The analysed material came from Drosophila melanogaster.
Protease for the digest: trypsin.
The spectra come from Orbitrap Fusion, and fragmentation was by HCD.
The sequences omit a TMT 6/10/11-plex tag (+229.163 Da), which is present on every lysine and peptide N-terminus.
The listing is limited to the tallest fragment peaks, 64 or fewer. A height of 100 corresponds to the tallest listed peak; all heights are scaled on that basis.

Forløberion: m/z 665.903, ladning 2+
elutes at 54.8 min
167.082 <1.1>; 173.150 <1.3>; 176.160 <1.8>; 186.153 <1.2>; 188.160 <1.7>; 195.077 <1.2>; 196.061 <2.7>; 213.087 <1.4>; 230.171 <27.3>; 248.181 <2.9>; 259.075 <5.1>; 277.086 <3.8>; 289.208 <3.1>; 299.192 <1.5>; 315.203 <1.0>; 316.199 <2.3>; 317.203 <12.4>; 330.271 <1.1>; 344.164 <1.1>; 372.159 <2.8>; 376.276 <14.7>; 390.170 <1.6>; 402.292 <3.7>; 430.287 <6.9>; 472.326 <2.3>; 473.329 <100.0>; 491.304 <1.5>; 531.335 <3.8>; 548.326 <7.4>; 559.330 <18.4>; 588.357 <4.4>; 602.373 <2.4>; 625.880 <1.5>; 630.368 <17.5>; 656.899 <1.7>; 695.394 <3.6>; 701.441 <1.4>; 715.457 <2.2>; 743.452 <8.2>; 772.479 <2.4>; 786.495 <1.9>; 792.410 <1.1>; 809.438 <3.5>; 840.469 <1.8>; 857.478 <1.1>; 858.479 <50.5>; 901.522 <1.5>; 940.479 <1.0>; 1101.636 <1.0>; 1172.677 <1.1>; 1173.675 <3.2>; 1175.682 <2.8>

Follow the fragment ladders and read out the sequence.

With m/z 665.903 and charge 2+, the precursor has a neutral mass of 1329.791 Da.

Beginning at water plus a proton (19.018), read the y ions from the C-terminus:
y1 376.276: +357.258 = K(+229.16)
y2 473.329: +97.053 = P
y3 588.357: +115.028 = D
y4 701.441: +113.084 = L/I
y5 772.479: +71.038 = A
y6 901.522: +129.043 = E
Subtracting the last y ion from MH+: 429.28 = possibly L/I + S, or T + V, after taking off the terminal +229.16 (order not shown)

b series (read from the N-terminus; start 1.007, a proton):
b1 317.203: +316.196 = S with the terminal +229.16
b2 430.287: +113.084 = L/I
b3 559.330: +129.043 = E
b4 630.368: +71.038 = A
b5 743.452: +113.084 = L/I
b6 858.479: +115.027 = D
Last b ion to whole peptide (MH+, less water): 454.31 = possibly K(+229.16) + P (order not shown)

Answer: the peptide is SLEAIDPK, with calculated mass 1329.791 Da. Telling L from I takes more than these masses.

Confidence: 99%
Labelled peaks: 376.276 = y1, 473.329 = y2, 588.357 = y3, 701.441 = y4, 772.479 = y5, 901.522 = y6, 317.203 = b1, 430.287 = b2, 559.330 = b3, 630.368 = b4, 743.452 = b5, 858.479 = b6, 840.469 = b6-H2O, 289.208 = a1, 402.292 = a2, 531.335 = a3, 602.373 = a4, 715.457 = a5, 656.899 = prec-H2O²⁺, 213.087 = int(DP), 230.171 = intact tag